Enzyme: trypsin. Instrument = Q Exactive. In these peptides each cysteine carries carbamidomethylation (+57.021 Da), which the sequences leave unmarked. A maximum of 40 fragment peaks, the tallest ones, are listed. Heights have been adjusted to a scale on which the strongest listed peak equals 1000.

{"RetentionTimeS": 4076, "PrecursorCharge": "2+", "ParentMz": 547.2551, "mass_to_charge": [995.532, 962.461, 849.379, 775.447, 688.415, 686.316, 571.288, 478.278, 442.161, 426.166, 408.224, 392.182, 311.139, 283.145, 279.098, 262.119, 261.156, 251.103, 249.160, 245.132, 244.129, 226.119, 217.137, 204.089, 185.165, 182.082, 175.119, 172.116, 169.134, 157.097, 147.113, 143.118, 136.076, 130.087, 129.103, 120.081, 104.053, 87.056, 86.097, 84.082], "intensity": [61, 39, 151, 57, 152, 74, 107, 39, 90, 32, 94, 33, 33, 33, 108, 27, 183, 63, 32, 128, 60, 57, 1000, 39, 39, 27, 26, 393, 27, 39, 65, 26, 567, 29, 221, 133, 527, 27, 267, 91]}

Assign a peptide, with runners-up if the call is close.
MLYDYFNK, 99%

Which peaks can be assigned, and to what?
84.082: immonium K-17, 86.097: immonium L/I, 87.056: immonium N, 104.053: immonium M, 120.081: immonium F, 129.103: y1-18, 130.087: y1-17, 136.076: immonium Y, 147.113: y1, 217.137: a2, 244.129: y2-17, 245.132: b2, 251.103: int YD-28, 261.156: y2, 262.119: int FN, 279.098: int YD, 283.145: int YF-28, 311.139: int YF, 392.182: int LYD, 408.224: y3, 426.166: int DYF, 442.161: int YDY, 571.288: y4, 686.316: y5, 849.379: y6, 962.461: y7

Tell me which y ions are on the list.
y1, y2, y3, y4, y5, y6 and y7.